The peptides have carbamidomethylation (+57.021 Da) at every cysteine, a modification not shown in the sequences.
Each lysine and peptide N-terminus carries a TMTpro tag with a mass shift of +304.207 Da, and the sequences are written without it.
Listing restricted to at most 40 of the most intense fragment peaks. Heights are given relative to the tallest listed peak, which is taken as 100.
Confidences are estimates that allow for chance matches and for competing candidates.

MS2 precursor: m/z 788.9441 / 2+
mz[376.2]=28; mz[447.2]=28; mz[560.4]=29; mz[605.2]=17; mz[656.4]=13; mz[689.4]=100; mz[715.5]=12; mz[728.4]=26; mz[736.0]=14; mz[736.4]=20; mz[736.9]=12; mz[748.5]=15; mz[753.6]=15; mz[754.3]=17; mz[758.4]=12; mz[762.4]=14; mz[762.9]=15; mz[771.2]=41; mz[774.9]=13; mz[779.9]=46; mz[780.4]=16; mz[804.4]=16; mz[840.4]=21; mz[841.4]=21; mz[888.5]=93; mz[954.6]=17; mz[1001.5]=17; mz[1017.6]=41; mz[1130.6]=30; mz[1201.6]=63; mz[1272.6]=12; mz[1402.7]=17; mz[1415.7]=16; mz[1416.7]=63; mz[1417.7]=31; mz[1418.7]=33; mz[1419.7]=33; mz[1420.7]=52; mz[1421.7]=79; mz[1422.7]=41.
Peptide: AAINVDIAGAAMR, 99%
Mass error: +0.6 ppm; Bond coverage: 7 of 12; Protein's organism: Streptomyces formicae; Order not fixed by the main ion series: N4-V5, A8-M12
Peak labels:
| m/z | ion |
|---|---|
| 689.4 | y7 |
| 888.5 | b6 |
| 1201.6 | y12 |
| 779.9 | p-H2O 2+ |
| 1017.6 | y10 |
| 1130.6 | y11 |
| 560.4 | b3 |
| 376.2 | b1 |
| 447.2 | b2 |
| 1402.7 | b12 |
| 1001.5 | b7 |
| 804.4 | y8 |
| 656.4 | b4-H2O |

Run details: The sample material stems from Streptomyces formicae. The enzyme used for digestion was trypsin. Instrument = Orbitrap Eclipse; fragmentation = CID. The fragment scans are low resolution (about ±0.5 m/z).